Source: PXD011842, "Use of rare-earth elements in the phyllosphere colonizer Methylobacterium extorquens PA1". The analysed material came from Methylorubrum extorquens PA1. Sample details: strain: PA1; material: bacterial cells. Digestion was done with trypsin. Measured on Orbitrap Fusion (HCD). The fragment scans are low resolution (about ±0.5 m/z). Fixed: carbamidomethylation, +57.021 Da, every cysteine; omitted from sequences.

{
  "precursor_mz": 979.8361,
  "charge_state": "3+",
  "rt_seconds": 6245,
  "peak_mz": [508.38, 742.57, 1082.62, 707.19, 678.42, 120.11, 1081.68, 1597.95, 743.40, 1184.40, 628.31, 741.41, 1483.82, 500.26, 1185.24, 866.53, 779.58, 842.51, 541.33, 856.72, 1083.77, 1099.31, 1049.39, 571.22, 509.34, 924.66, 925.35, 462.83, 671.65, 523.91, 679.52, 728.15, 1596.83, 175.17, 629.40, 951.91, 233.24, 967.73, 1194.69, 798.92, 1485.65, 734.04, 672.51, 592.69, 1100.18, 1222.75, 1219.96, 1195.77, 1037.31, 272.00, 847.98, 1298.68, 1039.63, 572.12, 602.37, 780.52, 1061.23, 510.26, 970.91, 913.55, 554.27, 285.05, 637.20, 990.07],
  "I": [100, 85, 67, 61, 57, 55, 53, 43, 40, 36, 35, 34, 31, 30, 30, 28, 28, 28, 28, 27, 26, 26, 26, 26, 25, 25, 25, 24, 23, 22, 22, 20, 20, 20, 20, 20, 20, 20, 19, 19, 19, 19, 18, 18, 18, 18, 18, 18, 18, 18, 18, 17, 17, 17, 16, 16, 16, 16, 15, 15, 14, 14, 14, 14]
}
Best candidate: CLDQ(-nh3)AGLTADRIDALFLTGGSTGLPHVR (leaning)
Interpreted peaks:
ion	m/z
F immonium	120.11
y1	175.17
b4	500.26
y4	508.38
y4 M+1	509.34
y11^2	541.33
b5-17	554.27
b5	571.22
b6	628.31
y13^2	671.65
y6	678.42
y6 M+1	679.52
b13^2	707.19
y14^2	728.15
b7	741.41
b14^2	742.57
y7	779.58
y7 M+1	780.52
b15^2	798.92
b8	842.51
y8	866.53
b9	913.55
y20-18^2	1039.63
y11	1081.68
y21^2	1099.31
y23^2	1184.40
y12	1194.69
y12 M+1	1195.77
y24^2	1219.96
b14	1483.82
b15	1596.83